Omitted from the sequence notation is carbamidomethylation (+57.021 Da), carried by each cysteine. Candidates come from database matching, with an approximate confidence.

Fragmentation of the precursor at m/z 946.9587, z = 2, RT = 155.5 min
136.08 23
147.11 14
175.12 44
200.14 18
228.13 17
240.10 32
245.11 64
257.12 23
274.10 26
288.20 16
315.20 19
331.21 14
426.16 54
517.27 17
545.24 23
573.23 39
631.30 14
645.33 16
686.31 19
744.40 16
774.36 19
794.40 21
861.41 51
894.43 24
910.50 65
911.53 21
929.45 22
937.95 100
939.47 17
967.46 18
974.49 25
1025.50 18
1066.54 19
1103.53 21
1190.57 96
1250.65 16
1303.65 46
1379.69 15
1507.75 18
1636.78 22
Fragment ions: 175.12: y1 +R | 331.21: y3 +GV | 517.27: y5 +GE | 645.33: y6 +Q | 861.41: y8 +SE | 974.49: y9 +I | 1103.53: y10 +E | 1190.57: y11 +S | 1303.65: y12 +I | 1507.75: y14 +GF | 1636.78: y15 +E | 257.12: b2 +QQ | 240.10: b2-NH3 | 426.16: b4-NH3 | 573.23: b5-NH3 | 686.31: b6-NH3 | 937.95: precursor-H2O^2
Call: QQEGFISEISEQGEGVR
Confidence in the match: 90%
Molecular formula: C79H125N23O31 | Share of listed intensity explained: 55% | Bonds covered: 11 of 16 | Peptide ends: one end was not made by the enzyme | Order taken from the database: G4-F5, S10-E11, G13-E14, G15-V16

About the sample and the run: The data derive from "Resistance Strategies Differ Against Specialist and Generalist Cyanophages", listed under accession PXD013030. Sample conditions: organism: Synechococcus; treatment: cyanophage infection. The enzyme used for digestion was trypsin. Instrument used: Q Exactive. Fragmentation used: HCD.